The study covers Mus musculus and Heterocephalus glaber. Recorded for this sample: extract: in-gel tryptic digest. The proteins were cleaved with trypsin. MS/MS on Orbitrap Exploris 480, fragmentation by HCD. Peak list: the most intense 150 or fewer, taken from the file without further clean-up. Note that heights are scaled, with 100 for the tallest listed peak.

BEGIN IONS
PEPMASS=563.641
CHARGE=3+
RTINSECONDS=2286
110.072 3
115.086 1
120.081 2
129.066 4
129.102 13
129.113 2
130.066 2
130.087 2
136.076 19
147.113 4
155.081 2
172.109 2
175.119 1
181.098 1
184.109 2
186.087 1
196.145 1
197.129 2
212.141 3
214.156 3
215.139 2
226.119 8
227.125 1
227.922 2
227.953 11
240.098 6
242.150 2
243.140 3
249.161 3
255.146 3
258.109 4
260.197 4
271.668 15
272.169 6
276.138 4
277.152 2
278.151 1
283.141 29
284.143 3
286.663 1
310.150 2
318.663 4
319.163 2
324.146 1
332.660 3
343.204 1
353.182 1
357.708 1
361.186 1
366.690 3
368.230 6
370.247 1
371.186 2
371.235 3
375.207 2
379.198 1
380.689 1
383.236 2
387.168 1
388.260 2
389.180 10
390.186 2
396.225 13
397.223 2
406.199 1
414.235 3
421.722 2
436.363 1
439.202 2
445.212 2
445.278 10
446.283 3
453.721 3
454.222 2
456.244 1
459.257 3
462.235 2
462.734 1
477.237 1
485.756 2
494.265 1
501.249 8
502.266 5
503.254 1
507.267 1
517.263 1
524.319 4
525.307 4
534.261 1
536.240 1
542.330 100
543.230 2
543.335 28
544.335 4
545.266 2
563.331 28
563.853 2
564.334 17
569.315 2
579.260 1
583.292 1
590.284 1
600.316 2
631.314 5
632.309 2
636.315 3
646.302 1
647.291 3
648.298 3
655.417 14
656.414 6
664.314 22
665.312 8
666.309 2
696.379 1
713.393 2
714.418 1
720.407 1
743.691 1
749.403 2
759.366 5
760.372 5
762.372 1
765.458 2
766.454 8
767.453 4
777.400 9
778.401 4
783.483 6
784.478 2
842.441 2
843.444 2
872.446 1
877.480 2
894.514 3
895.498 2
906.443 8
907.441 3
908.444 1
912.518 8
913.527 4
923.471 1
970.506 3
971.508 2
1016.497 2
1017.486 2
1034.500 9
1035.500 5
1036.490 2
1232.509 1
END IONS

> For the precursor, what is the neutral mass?
Using (m/z − 1.00728) × 3, the mass is 1687.901 Da.

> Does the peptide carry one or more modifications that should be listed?
Yes. Modification(s): oxidation on M1.

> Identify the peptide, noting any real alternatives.
M(+15.99)KPQYLEQLPGQLK, 99%

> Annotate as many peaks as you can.
147.11 y1
260.20 y2
388.26 y3
445.28 y4
542.33 y5
271.67 y5(2+)
655.42 y6
783.48 y7
912.52 y8
276.14 b2
501.25 b4
664.31 b5
332.66 b5(2+)
777.40 b6
906.44 b7
453.72 b7(2+)
1034.50 b8
129.10 y1-H2O
130.09 y1-NH3
370.25 y3-H2O
371.24 y3-NH3
525.31 y5-NH3
766.45 y7-NH3
894.51 y8-H2O
895.50 y8-NH3
212.14 b2-CH4SO
600.32 b5-CH4SO
646.30 b5-H2O
647.29 b5-NH3
324.15 b5-NH3(2+)
380.69 b6-NH3(2+)
842.44 b7-CH4SO
445.21 b7-NH3(2+)
970.51 b8-CH4SO
1016.50 b8-H2O
636.32 a5
749.40 a6
155.08 int. PG
186.09 int. GQ
214.16 int. QL-CO
226.12 int. PQ
240.10 int. EQ-H2O
242.15 int. QL
258.11 int. EQ
283.14 int. PGQ
389.18 int. PQY
396.23 int. QLPG
406.20 int. YLE
502.27 int. PQYL
631.31 int. PQYLE
759.37 int. PQYLEQ
136.08 imm Y
227.13 int. PQ+i
272.17 y5(2+)+i
284.14 int. PGQ+i
390.19 int. PQY+i
446.28 y4+i
454.22 b7(2+)+i
543.34 y5+i
544.34 y5+2i
648.30 b5-NH3+i
665.31 b5+i
666.31 b5+2i
760.37 int. PQYLEQ+i
767.45 y7-NH3+i
778.40 b6+i
843.44 b7-CH4SO+i
907.44 b7+i
908.44 b7+2i
913.53 y8+i
971.51 b8-CH4SO+i
1035.50 b8+i